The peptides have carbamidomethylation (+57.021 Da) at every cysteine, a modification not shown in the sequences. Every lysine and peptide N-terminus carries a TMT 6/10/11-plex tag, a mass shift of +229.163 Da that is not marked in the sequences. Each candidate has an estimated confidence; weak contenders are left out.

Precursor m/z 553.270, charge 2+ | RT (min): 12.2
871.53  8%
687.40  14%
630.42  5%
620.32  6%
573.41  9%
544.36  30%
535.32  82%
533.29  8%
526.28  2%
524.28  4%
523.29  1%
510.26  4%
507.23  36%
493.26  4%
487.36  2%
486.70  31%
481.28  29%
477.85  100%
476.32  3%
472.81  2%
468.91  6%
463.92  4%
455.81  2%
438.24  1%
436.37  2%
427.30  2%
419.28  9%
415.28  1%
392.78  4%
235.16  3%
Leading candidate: GAGASGGPSTD
P(correct): 99%
Lower-ranked matches: nothing close
Modified residues: only the fixed ones; Monoisotopic mass: 1104.5250 Da; Matched intensity: 23%; Cleavages seen: 6 of 10; Source protein: Mitogen-activated protein kinase 7 (MAPK7, Q13164); Species: Homo sapiens
Labelled peaks:
235.16	y(2)
415.28	b(3)
419.28	y(4)
476.32	y(5)
533.29	y(6)
544.36	p-H2O²⁺
573.41	b(5)
620.32	y(7)
630.42	b(6)
687.40	b(7)
871.53	b(9)

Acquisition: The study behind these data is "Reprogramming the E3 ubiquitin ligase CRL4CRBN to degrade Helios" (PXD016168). Sample source (organism): Homo sapiens. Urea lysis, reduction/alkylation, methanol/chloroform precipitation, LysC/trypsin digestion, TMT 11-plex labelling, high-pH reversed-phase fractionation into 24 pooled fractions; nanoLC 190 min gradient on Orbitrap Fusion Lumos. Sample details: run type: fraction series; strain: Jurkat; material: cells; health: T-cell acute lymphoblastic leukemia cell line; time: 4 hours; tmt channels: vehicle (DMSO) x3, ALV1 1 µM, ALV2 1 µM; fraction: 23. Proteolysis was carried out with trypsin. Instrument: Orbitrap Fusion Lumos; fragmentation: CID. Fragment masses are of low resolution, good to about 0.5 m/z.